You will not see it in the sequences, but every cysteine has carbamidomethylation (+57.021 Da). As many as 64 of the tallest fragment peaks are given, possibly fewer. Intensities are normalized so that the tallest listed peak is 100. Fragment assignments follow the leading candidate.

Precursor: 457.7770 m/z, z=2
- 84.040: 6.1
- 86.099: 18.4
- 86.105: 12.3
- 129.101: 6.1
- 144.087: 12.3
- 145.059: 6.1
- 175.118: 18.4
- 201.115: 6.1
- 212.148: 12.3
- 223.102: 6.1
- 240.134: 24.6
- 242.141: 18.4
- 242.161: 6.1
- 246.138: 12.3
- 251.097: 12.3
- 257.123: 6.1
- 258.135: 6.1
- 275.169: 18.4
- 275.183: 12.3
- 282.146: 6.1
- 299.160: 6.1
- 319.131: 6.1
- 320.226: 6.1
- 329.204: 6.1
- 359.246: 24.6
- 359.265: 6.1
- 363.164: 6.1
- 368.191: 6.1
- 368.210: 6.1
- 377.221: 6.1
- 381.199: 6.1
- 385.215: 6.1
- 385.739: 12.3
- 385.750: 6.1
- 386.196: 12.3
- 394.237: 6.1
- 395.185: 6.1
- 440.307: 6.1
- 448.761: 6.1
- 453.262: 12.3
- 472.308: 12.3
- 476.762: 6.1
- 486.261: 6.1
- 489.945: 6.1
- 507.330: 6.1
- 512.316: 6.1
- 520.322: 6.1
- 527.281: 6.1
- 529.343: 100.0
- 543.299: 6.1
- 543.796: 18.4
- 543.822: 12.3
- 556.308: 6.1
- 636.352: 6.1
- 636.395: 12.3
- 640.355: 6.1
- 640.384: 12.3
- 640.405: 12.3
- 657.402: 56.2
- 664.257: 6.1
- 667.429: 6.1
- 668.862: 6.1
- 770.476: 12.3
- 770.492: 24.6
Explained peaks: 175.118 is y1 | 359.246 is y3 | 529.343 is y5 | 657.402 is y6 | 329.204 is y6^2 | 770.492 is y7 | 385.750 is y7^2 | 145.059 is b2 | 386.196 is b4 | 556.308 is b6 | 512.316 is y5-17 | 640.384 is y6-17 | 240.134 is b3-18 | 368.191 is b4-18 | 448.761 is prec-18^2 | 86.099 is imm(L/I)
ID: GSLQGLLAR (98%)
Chemical formula: C39H71N13O12; Calculated mass: 913.5345 Da; Mass error: +5.4 ppm; Bonds covered: 5 of 8; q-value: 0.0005; From protein: Thiol peroxidase (tpx, O25151); Location: 124-132

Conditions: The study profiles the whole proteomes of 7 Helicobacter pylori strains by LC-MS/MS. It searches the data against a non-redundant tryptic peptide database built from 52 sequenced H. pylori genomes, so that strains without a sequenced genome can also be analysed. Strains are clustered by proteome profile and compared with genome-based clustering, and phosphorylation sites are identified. Sample conditions: organism: Helicobacter pylori. Protease: trypsin.